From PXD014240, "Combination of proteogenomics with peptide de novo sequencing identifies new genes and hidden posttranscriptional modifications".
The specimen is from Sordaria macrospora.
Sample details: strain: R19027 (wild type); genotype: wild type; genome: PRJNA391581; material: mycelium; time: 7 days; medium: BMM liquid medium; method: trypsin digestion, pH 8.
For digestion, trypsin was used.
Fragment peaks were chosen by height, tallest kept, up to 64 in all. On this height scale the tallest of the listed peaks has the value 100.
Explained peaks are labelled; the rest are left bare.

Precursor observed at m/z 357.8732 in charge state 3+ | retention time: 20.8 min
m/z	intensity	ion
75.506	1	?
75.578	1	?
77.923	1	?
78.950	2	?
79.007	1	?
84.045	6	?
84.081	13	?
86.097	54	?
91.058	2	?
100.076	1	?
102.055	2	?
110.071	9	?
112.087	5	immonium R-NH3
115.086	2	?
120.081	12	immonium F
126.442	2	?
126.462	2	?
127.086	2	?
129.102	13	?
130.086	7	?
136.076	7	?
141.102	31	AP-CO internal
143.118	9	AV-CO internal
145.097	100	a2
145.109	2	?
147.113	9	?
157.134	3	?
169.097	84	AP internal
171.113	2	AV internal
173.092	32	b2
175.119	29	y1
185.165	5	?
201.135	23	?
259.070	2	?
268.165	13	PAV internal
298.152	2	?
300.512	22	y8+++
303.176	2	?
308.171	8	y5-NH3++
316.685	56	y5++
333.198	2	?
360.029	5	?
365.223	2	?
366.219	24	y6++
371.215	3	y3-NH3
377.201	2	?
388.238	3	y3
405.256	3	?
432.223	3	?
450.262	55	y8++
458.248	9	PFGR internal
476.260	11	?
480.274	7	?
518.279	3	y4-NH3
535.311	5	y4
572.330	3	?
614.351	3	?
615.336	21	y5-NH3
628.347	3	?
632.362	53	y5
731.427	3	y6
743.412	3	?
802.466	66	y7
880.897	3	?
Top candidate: TAPAVPFGRR 0.99
Formula: C48H78N16O12
Precursor mass error: -0.7 ppm
Explained intensity: 74%
Bonds covered: 7 of 9
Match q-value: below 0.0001
From protein: Uncharacterized protein (SMACR_05947, A0A8S8ZUK8)
Organism: Sordaria macrospora
Precursor neutral mass: 1070.598 Da